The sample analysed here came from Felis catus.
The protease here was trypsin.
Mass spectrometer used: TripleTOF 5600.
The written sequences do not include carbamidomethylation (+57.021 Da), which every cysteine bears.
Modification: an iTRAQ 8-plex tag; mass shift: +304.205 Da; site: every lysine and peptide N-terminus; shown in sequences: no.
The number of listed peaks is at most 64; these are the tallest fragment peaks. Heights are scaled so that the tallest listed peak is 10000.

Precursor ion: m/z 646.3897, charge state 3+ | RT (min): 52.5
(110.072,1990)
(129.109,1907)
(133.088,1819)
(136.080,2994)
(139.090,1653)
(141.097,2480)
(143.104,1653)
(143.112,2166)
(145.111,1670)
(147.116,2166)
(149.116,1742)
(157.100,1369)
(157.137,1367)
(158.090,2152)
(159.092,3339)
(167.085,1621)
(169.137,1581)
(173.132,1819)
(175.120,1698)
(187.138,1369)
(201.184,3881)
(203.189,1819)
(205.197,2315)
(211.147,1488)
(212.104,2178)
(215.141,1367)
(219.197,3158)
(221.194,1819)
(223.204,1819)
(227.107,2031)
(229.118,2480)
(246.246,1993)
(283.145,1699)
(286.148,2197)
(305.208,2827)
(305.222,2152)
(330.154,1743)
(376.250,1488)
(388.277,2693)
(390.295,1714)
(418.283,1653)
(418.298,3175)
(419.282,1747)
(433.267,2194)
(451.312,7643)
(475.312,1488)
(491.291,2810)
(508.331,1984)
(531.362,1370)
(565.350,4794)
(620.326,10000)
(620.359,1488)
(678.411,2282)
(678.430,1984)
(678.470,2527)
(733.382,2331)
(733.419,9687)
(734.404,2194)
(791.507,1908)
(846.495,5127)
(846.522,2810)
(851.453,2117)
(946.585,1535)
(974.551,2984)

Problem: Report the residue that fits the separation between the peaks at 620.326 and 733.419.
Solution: Gap: 113.093 | Match: leucine or isoleucine (L/I) | Residue mass: 113.084

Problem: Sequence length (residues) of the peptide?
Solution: Length: 11 residues.

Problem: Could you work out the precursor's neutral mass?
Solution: (m/z − 1.00728) × 3 = 1936.147 Da.

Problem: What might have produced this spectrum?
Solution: WELIQTALLNK
Chance of being right: 99%
Other possibilities: none

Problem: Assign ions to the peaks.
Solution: 159.092 -> imm W, 305.208 -> intact tag, 451.312 -> y1, 491.291 -> b1, 565.350 -> y2, 620.326 -> b2, 678.430 -> y3, 733.419 -> b3, 791.507 -> y4, 846.495 -> b4, 946.585 -> y6-NH3, 974.551 -> b5

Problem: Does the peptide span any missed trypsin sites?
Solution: The peptide contains none.

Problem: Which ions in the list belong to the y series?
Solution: y1, y2, y3 and y4.